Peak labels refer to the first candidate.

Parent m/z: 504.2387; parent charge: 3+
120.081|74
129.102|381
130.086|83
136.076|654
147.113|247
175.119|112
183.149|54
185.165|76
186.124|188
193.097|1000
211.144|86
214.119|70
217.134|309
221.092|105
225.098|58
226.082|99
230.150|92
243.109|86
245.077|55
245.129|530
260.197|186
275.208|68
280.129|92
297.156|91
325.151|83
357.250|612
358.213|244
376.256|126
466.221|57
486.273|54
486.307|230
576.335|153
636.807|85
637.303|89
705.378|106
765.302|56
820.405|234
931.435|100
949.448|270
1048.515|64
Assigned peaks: y1 at 147.113, y2 at 275.208, y3 at 376.256, y5 at 576.335, y6 at 705.378, y7 at 820.405, y8 at 949.448, y9 at 1048.515, b2 at 221.092, y1-H2O at 129.102, y1-NH3 at 130.086, y8-H2O at 931.435, y8-H2O 2+ at 466.221, y11-H2O 2+ at 636.807, y11-NH3 2+ at 637.303, a2 at 193.097, internal-NV-CO at 186.124, internal-NV at 214.119, internal-TK at 230.150, internal-QN at 243.109, internal-ED at 245.077, imm(Y) at 136.076
Rank 1: GYQNVEDEAETKK
Conf.: firm, 99%
Modifications: none | Elemental formula: C63H99N17O26 | Precursor mass error: -0.3 ppm | Bonds covered: 9 of 12 | Species: Homo sapiens | Neutral mass: 1509.694 Da | Order taken from the database: G1-Y2, Q3-N4, A9-E10

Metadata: Source species: Homo sapiens. The sample: clinical group: histologically normal; time: adult; material: frontal cortex; extract: basic reversed-phase peptide fractionation; method: basic reversed-phase fractionation, LTQ Orbitrap Elite; fraction: 08. Fragment ions were generated by HCD.